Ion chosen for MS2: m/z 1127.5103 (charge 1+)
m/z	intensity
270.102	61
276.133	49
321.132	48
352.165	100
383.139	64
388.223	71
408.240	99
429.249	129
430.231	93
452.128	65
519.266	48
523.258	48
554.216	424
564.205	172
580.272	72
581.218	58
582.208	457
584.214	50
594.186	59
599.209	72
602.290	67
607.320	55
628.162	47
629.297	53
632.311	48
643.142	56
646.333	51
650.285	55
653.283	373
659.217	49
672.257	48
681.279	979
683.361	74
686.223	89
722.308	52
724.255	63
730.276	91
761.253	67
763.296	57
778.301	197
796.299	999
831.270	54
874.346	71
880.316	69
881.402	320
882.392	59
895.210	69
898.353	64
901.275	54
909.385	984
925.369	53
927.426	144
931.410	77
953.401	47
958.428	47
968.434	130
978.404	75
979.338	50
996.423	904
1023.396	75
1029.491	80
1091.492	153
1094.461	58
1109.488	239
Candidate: AEEDHVDLSL
Confidence in the match: 0.99
Modifications: none | Calculated monoisotopic mass: 1126.5142 Da | Mass error: -9.9 ppm | Cleavages seen: 7 of 9 | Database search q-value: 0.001 | Species: Homo sapiens | Residues the ladder does not order: A1-E2, E3-D4
Peak identities:
* 683.361 = y6
* 927.426 = y8 +ED
* 582.208 = b5
* 681.279 = b6 +V
* 796.299 = b7 +D
* 909.385 = b8 +L
* 996.423 = b9 +S
* 564.205 = b5-H2O
* 778.301 = b7-H2O
* 978.404 = b9-H2O
* 554.216 = a5
* 653.283 = a6
* 1109.488 = precursor-H2O

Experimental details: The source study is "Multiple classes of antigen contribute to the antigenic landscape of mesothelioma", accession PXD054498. Sample source (organism): Homo sapiens. The study maps the HLA class I immunopeptidome of mesothelioma to find candidate vaccine antigens such as cancer-testis antigens, endogenous retrovirus peptides and modified peptides. This deposit holds four pleural effusion cell samples, one per patient with epithelioid mesothelioma, each analysed once; there is no control group. Experimental condition: material: pleural effusion cells; clinical group: epithelioid malignant pleural mesothelioma; extract: HLA class I peptides (W6/32 immunoprecipitation). Protease: none. The mass spectrometer was Bruker Daltonics timsTOF series.